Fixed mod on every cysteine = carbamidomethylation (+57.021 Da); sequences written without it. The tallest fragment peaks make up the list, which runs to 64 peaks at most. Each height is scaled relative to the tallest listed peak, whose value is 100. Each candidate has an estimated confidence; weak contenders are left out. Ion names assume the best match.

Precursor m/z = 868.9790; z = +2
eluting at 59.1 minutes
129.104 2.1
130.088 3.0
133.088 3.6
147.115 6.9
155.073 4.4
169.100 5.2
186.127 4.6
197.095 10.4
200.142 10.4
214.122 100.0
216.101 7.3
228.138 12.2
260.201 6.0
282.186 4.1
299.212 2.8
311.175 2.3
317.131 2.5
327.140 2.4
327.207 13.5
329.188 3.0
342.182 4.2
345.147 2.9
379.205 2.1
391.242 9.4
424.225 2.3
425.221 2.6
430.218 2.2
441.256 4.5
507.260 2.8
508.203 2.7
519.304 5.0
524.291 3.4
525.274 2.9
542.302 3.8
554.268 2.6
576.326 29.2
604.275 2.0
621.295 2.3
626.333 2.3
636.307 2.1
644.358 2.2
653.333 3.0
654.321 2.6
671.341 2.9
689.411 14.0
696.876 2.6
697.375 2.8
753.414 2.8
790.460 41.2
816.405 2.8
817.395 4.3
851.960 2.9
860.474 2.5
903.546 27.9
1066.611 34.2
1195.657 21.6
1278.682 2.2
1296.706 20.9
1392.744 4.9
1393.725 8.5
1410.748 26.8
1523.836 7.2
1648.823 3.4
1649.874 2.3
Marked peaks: 214.122 (b2) | 790.460 (y7) | 1066.611 (y9) | 576.326 (y5) | 903.546 (y8) | 1410.748 (y12) | 1195.657 (y10) | 1296.706 (y11) | 689.411 (y6) | 327.207 (b3) | 228.138 (int(NI)) | 200.142 (int(NI-CO)) | 197.095 (b2-NH3) | 391.242 (y3) | 1393.725 (y12-NH3) | 216.101 (int(NT)) | 1523.836 (y13) | 147.115 (y1) | 260.201 (y2) | 519.304 (y4) | 1392.744 (y12-H2O) | 186.127 (a2) | 441.256 (b4) | 342.182 (int(NIN)) | 542.302 (b5) | 524.291 (b5-H2O) | 130.088 (y1-NH3) | 653.333 (b6-H2O) | 329.188 (int(INT)) | 525.274 (b5-NH3) | 671.341 (b6) | 345.147 (int(NTE)) | 697.375 (y12-H2O(2+) M+1) | 816.405 (b7-H2O) | 299.212 (a3) | 753.414 (y13-H2O(2+)) | 654.321 (b6-NH3) | 696.876 (y12-H2O(2+)) | 317.131 (int(GQM)) | 311.175 (int(INT-H2O)) | 424.225 (b4-NH3) | 430.218 (int(LGQM)) | 129.104 (y1-H2O)
Matches:
* VNINTEYITLGQMLK (confidence 99%)
Elemental formula: C77H129N19O24S | Theoretical neutral mass: 1735.9179 Da | Precursor error: +14.7 ppm | Explained intensity: 89% | Backbone bonds with an ion: 13 of 14 | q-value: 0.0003 | Order not shown by the fragments: V1-N2

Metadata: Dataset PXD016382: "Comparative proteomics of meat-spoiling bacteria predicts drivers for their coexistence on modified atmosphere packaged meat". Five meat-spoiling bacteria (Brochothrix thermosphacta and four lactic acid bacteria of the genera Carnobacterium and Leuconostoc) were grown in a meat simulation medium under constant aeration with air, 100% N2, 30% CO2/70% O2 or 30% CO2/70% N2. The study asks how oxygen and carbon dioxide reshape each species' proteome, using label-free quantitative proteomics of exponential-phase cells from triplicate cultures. Enzymatic digestion was performed using trypsin. Data were collected with HCD fragmentation on Q Exactive HF-X.